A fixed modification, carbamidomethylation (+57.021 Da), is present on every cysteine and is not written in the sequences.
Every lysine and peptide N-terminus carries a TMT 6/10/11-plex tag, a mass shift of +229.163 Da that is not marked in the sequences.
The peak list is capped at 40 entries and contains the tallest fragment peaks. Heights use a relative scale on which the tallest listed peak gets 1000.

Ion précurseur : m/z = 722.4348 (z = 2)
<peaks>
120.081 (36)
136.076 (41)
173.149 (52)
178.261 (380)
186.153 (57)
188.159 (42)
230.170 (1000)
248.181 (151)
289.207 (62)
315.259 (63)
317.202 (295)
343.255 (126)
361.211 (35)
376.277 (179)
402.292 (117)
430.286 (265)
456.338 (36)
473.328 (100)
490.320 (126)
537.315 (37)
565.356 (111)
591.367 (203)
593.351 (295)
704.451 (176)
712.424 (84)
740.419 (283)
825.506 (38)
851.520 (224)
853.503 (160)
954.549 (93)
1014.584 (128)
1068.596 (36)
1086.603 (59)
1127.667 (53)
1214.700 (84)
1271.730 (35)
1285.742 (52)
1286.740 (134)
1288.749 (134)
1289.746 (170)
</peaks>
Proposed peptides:
#1 SLYFLTNK (confidence 99%)
PTMs: only the fixed ones
Error: +0.8 ppm
Share of listed intensity explained: 70%
Cleavages seen: 7 of 7
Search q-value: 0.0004
From protein: Protein EFR3 homolog A (LOC103158858, A0A9J7K9S2)
Marked peaks:
230.170: intact tag
317.202: b1
593.351: b3
740.419: b4
430.286: b2
851.520: y5
591.367: y3
376.277: y1
704.451: y4
853.503: b5
1014.584: y6
490.320: y2
402.292: a2
565.356: a3
954.549: b6
712.424: a4
289.207: a1
1127.667: y7
136.076: imm Y
825.506: a5
1068.596: b7
120.081: imm F

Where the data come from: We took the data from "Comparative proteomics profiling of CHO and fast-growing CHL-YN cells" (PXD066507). Taxonomy: Cricetulus griseus. enzyme=trypsin. Spectra from Orbitrap Fusion Lumos, fragmentation method HCD.